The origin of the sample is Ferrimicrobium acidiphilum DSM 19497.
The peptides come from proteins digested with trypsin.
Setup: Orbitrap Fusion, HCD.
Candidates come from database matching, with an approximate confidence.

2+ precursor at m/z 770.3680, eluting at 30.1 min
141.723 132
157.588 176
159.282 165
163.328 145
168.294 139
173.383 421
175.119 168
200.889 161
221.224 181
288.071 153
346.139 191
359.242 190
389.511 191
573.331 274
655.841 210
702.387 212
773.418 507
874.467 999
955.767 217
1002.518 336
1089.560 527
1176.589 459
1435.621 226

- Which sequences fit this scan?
  * ESFSSQTAEVDALR - near certain

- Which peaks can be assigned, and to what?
  y8 = 874.467, y10 = 1089.560, y7 = 773.418, y11 = 1176.589, y9 = 1002.518, y5 = 573.331, y6 = 702.387, b3-H2O = 346.139, y3 = 359.242, y1 = 175.119

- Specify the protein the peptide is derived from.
  Bacterial extracellular solute-binding protein (FEAC_02050, A0A0D8FX36), residues 282 to 295.

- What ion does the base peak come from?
  That peak, m/z 874.467, is y8: the last 8 residues (TAEVDALR), charge 1+.